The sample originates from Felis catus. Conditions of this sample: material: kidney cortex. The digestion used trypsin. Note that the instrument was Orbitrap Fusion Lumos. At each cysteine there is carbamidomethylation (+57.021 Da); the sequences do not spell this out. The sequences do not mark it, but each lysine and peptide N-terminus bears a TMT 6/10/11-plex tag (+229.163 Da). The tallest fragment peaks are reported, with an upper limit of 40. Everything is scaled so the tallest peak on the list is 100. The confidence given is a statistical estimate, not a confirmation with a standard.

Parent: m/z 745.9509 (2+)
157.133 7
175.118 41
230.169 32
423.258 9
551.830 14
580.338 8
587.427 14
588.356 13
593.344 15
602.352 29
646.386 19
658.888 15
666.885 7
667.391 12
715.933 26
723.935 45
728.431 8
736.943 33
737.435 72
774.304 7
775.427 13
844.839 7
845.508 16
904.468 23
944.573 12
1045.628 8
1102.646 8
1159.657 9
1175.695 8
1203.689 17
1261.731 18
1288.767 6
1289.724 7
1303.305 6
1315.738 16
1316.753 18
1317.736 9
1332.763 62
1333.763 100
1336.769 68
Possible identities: {"KEEVTGTLR": "very high"}
Modifications: only the fixed ones | Monoisotopic mass: 1489.8870 Da | Error: +0.2 ppm | Cleavages seen: 8 of 8 | From protein: Talin 1 (TLN1, A0ABI7X3Y4)
Labelled peaks:
mz,ion
175.118,y1
230.169,cleaved tag
551.830,b6^2
587.427,b1
593.344,b7-H2O^2
602.352,b7^2
646.386,y6
658.888,b8^2
736.943,prec-H2O^2
737.435,prec-NH3^2
775.427,y7
845.508,b3
904.468,y8
944.573,b4
1045.628,b5
1102.646,b6
1175.695,a7
1203.689,b7
1316.753,b8